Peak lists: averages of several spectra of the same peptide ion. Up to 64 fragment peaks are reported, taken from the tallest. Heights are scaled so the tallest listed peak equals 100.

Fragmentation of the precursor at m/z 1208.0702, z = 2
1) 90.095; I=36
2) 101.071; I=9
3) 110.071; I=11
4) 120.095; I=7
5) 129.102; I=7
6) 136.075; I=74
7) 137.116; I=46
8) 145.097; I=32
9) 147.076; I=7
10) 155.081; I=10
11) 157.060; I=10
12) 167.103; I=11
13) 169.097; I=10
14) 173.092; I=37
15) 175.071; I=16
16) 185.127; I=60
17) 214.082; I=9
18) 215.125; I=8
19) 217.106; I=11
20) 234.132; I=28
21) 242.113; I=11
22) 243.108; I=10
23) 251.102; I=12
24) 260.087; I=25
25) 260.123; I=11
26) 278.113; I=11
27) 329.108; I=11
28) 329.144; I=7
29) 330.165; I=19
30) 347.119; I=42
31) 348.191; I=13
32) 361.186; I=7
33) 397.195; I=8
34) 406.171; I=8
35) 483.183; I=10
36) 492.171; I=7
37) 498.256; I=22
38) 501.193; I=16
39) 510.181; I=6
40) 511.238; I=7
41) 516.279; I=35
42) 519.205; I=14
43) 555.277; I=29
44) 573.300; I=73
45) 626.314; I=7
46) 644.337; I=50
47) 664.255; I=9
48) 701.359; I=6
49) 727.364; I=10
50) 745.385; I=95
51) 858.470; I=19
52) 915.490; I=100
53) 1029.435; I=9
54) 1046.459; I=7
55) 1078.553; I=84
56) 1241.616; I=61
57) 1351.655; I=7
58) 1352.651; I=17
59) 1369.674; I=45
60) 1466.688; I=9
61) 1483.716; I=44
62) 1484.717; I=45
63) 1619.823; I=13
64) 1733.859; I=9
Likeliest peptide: TASSGDYNK[Label:13C(6)15N(2)]NQYYGITAGPAYR[Label:13C(6)15N(4)] (confidence 99%)
Modified residues: a heavy SILAC label on K9 and a heavy SILAC label on R22 | Theoretical neutral mass: 2414.1258 Da | Bonds covered: 17 of 21 | Protein: Outer membrane protein X (ompX, P0A917) | Location: 74-95 | Stretches of unproven order: T1-A2, S4-D6, P19-A20
Assigned peaks: 101.07 immonium Q, 136.08 immonium Y, 145.10 a2, 147.08 internal SS-CO, 155.08 b2-H2O, 157.06 internal SS-H2O, 169.10 internal PA, 173.09 b2, 175.07 internal SS, 185.13 y1, 242.11 b3-H2O, 243.11 internal NQ, 260.09 internal SGD, 260.12 b3, 278.11 internal YN, 329.14 b4-H2O, 347.12 internal SSGD, 348.19 y2, 406.17 internal NQY, 501.19 b6-H2O, 516.28 y4, 519.21 b6, 573.30 y5, 644.34 y6, 664.26 b7-H2O, 745.39 y7, 858.47 y8, 915.49 y9, 1029.44 b10-NH3, 1046.46 b10, 1078.55 y10, 1241.62 y11, 1351.66 y12-H2O, 1352.65 y12-NH3, 1369.67 y12, 1466.69 y13-NH3, 1483.72 y13, 1484.72 y13 isotope, 1619.82 y14, 1733.86 y15

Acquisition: organism=Escherichia coli. The fragments were produced by HCD.